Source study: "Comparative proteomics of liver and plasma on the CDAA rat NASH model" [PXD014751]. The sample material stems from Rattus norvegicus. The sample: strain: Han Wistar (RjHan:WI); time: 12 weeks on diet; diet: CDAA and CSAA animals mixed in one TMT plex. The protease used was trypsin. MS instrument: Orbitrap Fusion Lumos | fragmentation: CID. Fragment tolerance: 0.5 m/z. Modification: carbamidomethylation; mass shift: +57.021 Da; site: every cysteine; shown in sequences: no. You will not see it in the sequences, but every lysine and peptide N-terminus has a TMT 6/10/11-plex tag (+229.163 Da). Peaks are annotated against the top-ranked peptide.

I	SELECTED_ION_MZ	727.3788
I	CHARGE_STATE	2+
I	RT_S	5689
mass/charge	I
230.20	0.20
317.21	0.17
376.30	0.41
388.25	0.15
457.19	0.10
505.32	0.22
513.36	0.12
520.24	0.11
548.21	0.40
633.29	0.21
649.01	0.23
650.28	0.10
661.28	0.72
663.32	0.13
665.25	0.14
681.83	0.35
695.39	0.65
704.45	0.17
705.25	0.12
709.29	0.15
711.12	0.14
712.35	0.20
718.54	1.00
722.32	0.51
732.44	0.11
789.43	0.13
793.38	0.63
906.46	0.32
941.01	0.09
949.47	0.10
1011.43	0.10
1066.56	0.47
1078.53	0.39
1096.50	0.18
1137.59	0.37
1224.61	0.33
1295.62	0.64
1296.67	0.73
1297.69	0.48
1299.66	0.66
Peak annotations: y1 at 376.30, y2 at 505.32, y3 at 665.25, y4 at 722.32, y5 at 793.38, y6 at 906.46, y7 at 1066.56, y8 at 1137.59, b1 at 317.21, b2 at 388.25, b3 at 548.21, b4 at 661.28, b5 at 732.44, b6 at 789.43, b7 at 949.47, b8 at 1078.53, a3 at 520.24, y4-H2O or a5 at 704.45, p-H2O^2 at 718.54
Candidate peptides:
#1 SACLAGCEK 99%
PTMs: only the fixed ones; Elemental formula: C54[13C]8H106N14[15N]2O19S2; Theoretical neutral mass: 1452.7471 Da; Precursor mass error: -2.8 ppm; Share of listed intensity explained: 52%; Backbone bonds with an ion: 8 of 8; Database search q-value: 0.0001; Observed mass: 1452.743 Da; Specificity: one end was not made by the enzyme; Residues whose order the peaks leave open: none